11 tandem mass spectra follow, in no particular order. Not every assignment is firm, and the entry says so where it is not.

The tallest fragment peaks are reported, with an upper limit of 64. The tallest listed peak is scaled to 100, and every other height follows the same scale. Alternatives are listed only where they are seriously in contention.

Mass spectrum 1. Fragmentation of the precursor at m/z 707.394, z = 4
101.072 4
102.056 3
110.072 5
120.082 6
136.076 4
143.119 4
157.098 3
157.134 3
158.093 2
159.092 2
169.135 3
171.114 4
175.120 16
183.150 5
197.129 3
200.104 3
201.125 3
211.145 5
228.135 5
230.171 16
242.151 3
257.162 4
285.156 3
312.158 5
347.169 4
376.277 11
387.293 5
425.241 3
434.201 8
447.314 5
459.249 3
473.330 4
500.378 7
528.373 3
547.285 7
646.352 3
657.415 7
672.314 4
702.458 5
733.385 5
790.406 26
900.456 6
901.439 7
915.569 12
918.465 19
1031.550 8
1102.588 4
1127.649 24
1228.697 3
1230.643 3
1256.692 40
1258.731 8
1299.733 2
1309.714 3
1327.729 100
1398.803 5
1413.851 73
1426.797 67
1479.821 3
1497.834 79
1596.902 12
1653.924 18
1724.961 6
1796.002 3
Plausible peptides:
1. (tmt)-K(tmt)DVNPDEAVAVGAAIQGSVLSGDR 0.90
Modifications: a TMT 6/10/11-plex tag on the N-terminus and a TMT 6/10/11-plex tag on K1; Share of listed intensity explained: 75%; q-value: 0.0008
Peaks accounted for: {"175.120": "y1", "347.169": "y3", "434.201": "y4", "547.285": "y5", "646.352": "y6", "733.385": "y7", "790.406": "y8", "918.465": "y9", "1031.550": "y10", "1102.588": "y11", "1230.643": "y13", "702.458": "b2", "915.569": "b4", "1127.649": "b6", "1256.692": "b7", "1327.729": "b8", "1426.797": "b9", "1497.834": "b10", "1596.902": "b11", "1653.924": "b12", "1724.961": "b13", "1796.002": "b14", "158.093": "y1-17", "900.456": "y9-18", "901.439": "y9-17", "1309.714": "b8-18", "1479.821": "b10-18", "1228.697": "a7", "1299.733": "a8", "1398.803": "a9", "143.119": "int AV-28", "157.098": "int VG", "171.114": "int AV", "200.104": "int GAA", "201.125": "int LS", "228.135": "int AVG", "242.151": "int IQ", "101.072": "imm Q", "102.056": "imm E", "230.171": "cleaved tag"}

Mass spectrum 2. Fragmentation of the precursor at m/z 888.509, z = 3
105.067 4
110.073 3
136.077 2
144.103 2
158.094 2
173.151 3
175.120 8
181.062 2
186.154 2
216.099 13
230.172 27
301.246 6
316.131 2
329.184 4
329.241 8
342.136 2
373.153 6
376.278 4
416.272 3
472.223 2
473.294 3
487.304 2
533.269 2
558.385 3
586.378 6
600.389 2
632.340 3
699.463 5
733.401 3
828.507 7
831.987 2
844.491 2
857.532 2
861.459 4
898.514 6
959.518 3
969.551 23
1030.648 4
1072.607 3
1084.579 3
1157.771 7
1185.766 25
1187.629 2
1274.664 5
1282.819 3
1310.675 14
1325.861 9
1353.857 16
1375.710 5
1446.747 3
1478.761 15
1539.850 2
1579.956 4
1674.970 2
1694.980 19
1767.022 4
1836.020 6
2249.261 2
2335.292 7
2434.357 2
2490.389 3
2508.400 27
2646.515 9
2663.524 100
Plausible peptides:
1. (tmt)-VSGIIEK(tmt)PAPEDAPSNLGVVGR 0.99
Modifications: a TMT 6/10/11-plex tag on the N-terminus and a TMT 6/10/11-plex tag on K7; Share of listed intensity explained: 70%; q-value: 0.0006
Peaks accounted for: {"175.120": "y1", "487.304": "y5", "600.389": "y6", "898.514": "y9", "969.551": "y10", "1084.579": "y11", "1310.675": "y13", "1478.761": "y15", "1836.020": "y16", "2335.292": "y21", "329.241": "b1", "416.272": "b2", "473.294": "b3", "586.378": "b4", "699.463": "b5", "828.507": "b6", "1185.766": "b7", "1282.819": "b8", "1353.857": "b9", "1579.956": "b11", "1694.980": "b12", "158.094": "y1-17", "301.246": "a1", "558.385": "a4", "1157.771": "a7", "1325.861": "a9", "2663.524": "parent", "230.172": "cleaved tag"}

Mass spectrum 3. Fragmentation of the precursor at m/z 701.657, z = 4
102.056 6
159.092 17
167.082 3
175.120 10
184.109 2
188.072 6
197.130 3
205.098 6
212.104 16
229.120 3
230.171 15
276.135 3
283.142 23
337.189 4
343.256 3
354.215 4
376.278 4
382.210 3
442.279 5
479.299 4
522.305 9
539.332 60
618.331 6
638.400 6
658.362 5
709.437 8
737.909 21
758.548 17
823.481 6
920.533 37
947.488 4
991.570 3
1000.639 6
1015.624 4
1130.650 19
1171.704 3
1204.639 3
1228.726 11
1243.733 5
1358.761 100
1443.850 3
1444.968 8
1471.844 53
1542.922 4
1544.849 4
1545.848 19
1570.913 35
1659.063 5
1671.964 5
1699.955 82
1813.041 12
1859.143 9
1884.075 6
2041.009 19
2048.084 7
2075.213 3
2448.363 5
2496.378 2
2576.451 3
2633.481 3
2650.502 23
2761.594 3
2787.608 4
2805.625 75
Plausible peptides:
1. (tmt)-LAEDK(tmt)DLDLVEIAPNAVPPVAR 0.99
Modifications: a TMT 6/10/11-plex tag on the N-terminus and a TMT 6/10/11-plex tag on K5; Share of listed intensity explained: 64%; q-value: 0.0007
Peaks accounted for: {"175.120": "y1", "442.279": "y4", "539.332": "y5", "638.400": "y6", "709.437": "y7", "823.481": "y8", "920.533": "y9", "991.570": "y10", "343.256": "b1", "658.362": "b4", "1015.624": "b5", "1130.650": "b6", "1243.733": "b7", "1358.761": "b8", "1471.844": "b9", "1570.913": "b10", "1699.955": "b11", "1813.041": "b12", "1884.075": "b13", "522.305": "y5-17", "1443.850": "a9", "1542.922": "a10", "1671.964": "a11", "184.109": "int PN-28", "197.130": "int VP", "212.104": "int PN", "229.120": "int DL", "283.142": "int APN", "382.210": "int PNAV", "102.056": "imm E", "230.171": "cleaved tag"}

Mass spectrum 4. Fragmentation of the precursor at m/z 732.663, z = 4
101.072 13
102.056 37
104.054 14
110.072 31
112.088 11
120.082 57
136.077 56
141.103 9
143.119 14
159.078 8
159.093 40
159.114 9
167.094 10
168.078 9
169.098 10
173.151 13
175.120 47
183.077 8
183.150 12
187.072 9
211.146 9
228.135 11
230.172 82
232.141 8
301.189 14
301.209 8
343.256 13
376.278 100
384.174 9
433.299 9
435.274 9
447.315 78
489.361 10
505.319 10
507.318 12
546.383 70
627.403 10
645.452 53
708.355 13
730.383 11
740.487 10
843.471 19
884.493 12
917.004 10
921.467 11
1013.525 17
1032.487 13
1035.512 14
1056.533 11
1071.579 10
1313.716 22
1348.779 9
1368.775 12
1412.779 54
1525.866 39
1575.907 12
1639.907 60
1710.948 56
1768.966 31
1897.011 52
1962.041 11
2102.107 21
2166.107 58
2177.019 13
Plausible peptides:
1. (tmt)-AM(ox)EEPLRQIVLNAGEEASVVVAK(tmt) 0.99
Modifications: a TMT 6/10/11-plex tag on the N-terminus, oxidation on M2 and a TMT 6/10/11-plex tag on K23; Share of listed intensity explained: 60%; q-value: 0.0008
Peaks accounted for: {"376.278": "y1", "447.315": "y2", "546.383": "y3", "645.452": "y4", "301.209": "b1", "1313.716": "b9", "1412.779": "b10", "1525.866": "b11", "1639.907": "b12", "1710.948": "b13", "884.493": "b14^2", "1897.011": "b15", "1013.525": "b16^2", "507.318": "y8-18^2", "1348.779": "b10-64", "1575.907": "b12-64", "2166.107": "b18-18", "159.078": "int AS", "183.150": "int PL-28", "187.072": "int GE", "211.146": "int PL", "228.135": "int LN", "101.072": "imm Q", "102.056": "imm E", "104.054": "imm M", "112.088": "imm R-17", "230.172": "cleaved tag"}

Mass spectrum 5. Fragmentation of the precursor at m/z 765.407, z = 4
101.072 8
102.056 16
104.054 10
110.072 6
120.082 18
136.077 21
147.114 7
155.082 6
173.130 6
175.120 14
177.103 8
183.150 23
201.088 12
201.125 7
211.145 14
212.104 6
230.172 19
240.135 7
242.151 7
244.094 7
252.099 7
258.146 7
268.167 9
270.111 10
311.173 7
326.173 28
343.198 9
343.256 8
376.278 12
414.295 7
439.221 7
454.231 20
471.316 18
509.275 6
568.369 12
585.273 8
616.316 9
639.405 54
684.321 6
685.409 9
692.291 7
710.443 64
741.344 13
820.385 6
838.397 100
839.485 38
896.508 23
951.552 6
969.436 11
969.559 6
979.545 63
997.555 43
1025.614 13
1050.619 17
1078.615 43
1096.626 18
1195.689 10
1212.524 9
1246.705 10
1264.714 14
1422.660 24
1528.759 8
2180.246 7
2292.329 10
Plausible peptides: no reliable match

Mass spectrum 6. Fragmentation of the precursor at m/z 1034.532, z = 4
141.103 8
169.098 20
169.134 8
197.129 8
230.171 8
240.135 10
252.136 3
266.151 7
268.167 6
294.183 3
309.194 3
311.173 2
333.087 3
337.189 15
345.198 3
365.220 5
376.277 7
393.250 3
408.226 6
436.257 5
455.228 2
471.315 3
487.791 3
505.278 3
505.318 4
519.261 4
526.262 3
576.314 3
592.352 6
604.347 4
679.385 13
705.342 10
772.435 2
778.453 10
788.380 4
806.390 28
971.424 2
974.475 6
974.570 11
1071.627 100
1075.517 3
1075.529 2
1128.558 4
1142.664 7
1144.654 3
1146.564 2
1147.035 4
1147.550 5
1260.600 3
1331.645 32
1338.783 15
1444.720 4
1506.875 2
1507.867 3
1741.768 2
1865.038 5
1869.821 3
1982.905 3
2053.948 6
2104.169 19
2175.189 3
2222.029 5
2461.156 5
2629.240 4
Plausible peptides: unassigned

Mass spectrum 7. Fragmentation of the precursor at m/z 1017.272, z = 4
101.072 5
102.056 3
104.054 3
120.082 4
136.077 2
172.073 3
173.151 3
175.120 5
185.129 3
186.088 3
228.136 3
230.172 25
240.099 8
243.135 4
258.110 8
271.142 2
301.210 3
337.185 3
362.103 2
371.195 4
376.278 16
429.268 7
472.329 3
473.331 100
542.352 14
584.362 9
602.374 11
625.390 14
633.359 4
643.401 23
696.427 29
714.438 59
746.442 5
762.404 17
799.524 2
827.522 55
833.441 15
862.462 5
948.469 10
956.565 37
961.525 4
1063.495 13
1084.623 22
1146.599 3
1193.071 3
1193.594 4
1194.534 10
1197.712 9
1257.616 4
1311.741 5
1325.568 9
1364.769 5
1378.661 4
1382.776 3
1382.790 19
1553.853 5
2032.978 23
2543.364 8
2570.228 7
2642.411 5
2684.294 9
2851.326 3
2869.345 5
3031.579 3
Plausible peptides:
1. (tmt)-AGALTAIEQLNANGGAGGNK(tmt)FEVVMMDDAC(cam)EPK(tmt) 0.99
Modifications: a TMT 6/10/11-plex tag on the N-terminus, a TMT 6/10/11-plex tag on K20, carbamidomethylation on C30 and a TMT 6/10/11-plex tag on K33; Share of listed intensity explained: 88%; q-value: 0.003
Peaks accounted for: {"376.278": "y1", "473.331": "y2", "602.374": "y3", "762.404": "y4", "833.441": "y5", "948.469": "y6", "1063.495": "y7", "1194.534": "y8", "1325.568": "y9", "2570.228": "y20", "2684.294": "y21", "2869.345": "y23", "301.210": "b1", "429.268": "b3", "542.352": "b4", "643.401": "b5", "714.438": "b6", "827.522": "b7", "956.565": "b8", "1084.623": "b9", "1197.712": "b10", "1311.741": "b11", "1382.790": "b12", "1553.853": "b14", "2543.364": "b22", "2642.411": "b23", "584.362": "y3-18", "625.390": "b5-18", "696.427": "b6-18", "1364.769": "b12-18", "799.524": "a7", "172.073": "int NG", "185.129": "int AL", "186.088": "int NA", "228.136": "int LN", "240.099": "int EQ-18", "243.135": "int IE", "258.110": "int EQ", "362.103": "int MDD", "371.195": "int IEQ", "101.072": "imm Q", "102.056": "imm E", "104.054": "imm M", "120.082": "imm F", "230.172": "cleaved tag"}

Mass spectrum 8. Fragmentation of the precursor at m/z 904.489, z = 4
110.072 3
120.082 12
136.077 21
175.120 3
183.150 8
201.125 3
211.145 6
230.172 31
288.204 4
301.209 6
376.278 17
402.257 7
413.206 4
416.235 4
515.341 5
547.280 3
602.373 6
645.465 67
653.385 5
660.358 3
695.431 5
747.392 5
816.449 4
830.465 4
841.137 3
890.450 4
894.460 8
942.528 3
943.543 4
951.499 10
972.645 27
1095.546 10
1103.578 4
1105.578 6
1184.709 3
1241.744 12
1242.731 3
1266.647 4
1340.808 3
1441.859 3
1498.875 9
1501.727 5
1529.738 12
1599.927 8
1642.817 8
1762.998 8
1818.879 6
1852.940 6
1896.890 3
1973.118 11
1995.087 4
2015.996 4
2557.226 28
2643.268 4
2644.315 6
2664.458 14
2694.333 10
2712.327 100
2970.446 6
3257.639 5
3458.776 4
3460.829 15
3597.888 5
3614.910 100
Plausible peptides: not identified

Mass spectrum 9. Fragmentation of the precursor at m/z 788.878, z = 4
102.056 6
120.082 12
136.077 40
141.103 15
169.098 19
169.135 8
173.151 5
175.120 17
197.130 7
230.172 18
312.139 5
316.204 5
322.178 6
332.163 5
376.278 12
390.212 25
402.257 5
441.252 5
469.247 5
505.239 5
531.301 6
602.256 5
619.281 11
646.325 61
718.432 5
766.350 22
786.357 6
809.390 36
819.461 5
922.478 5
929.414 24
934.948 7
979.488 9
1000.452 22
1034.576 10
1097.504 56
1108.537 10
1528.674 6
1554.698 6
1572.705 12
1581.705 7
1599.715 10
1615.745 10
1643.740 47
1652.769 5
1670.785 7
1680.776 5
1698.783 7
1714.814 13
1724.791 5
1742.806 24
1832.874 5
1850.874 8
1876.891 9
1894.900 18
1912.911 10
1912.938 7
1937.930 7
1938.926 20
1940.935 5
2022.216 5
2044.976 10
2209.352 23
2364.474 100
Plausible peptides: no reliable match

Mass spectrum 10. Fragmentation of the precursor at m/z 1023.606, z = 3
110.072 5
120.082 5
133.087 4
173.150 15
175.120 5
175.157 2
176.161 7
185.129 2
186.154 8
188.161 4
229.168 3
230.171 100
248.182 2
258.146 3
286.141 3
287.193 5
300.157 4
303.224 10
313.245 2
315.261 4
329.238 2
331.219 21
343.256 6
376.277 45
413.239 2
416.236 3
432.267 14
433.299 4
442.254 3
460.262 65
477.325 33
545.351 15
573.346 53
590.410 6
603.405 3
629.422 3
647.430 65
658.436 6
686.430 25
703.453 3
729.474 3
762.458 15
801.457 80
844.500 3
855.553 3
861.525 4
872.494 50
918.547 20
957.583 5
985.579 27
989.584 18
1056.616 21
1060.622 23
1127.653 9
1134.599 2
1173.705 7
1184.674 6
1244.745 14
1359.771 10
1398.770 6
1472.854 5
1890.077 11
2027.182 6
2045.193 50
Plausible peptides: no reliable match

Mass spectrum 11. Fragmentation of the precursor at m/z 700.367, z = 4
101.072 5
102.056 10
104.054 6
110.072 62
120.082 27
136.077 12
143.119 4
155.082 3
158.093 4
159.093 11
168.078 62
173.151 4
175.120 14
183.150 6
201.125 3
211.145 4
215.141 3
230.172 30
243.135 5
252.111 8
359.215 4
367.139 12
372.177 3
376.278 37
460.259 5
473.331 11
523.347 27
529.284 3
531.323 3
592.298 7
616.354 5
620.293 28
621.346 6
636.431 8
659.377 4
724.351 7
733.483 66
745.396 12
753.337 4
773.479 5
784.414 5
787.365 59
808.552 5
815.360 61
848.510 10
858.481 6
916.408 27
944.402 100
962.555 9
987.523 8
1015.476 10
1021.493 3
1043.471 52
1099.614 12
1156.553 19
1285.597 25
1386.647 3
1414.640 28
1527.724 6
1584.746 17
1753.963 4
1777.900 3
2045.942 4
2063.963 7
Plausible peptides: unidentified

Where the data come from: In terms of species, the sample is from Cupriavidus necator H16. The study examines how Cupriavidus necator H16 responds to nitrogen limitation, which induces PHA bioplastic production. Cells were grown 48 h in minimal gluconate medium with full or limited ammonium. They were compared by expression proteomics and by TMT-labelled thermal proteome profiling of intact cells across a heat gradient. The peptides come from proteins digested with trypsin. The measurements were made on Q Exactive. Fragment peaks have been charge-reduced to 1+ wherever their charge could be determined.